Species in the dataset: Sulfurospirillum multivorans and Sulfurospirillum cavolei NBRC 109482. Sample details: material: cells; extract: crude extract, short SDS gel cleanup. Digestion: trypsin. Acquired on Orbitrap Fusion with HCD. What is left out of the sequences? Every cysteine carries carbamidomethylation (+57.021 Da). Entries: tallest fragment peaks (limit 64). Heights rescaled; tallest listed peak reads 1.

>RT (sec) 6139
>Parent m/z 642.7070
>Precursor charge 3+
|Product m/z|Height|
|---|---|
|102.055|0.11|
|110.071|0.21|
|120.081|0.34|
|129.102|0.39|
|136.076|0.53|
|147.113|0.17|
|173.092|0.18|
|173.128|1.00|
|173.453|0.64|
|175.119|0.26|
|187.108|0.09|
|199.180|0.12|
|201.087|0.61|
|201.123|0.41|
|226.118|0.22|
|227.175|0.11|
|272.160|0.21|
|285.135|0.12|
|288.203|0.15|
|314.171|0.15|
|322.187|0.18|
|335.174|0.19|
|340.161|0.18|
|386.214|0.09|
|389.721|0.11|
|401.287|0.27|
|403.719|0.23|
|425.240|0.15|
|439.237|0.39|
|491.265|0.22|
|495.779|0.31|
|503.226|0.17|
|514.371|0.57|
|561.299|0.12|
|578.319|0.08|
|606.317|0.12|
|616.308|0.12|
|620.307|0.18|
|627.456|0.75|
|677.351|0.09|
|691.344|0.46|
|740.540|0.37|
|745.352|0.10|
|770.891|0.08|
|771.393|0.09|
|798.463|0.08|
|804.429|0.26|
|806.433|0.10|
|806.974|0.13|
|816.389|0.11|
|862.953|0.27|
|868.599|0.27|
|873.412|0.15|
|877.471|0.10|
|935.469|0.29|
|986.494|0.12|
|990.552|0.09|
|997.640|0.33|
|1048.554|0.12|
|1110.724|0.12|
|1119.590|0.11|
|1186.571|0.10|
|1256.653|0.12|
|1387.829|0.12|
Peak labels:
y1: 175.12
y2: 288.20
y3: 401.29
y4: 514.37
y5: 627.46
y6: 740.54
y7: 868.60
y8: 997.64
y9: 1110.72
y11: 1387.83
y13^2: 806.97
b2: 201.09
b3: 314.17
b7: 816.39
b10: 1186.57
y13-NH3^2: 798.46
a2: 173.09
internal PQN: 340.16
internal PQNY: 503.23
internal PQNYL: 616.31
internal PQNYLE: 745.35
imm. E: 102.06
imm. Y: 136.08
Sequence: AEIPQNYLEQLLILLR
Probability correct: 99%
Elemental formula: C89H148N22O25
Intensity explained: 39%
Bond coverage: 12 of 15
Protein: HTH-type transcriptional regulator (SMUL_1911, A0AA86APE6)
Species: Sulfurospirillum multivorans
Precursor neutral mass: 1925.099 Da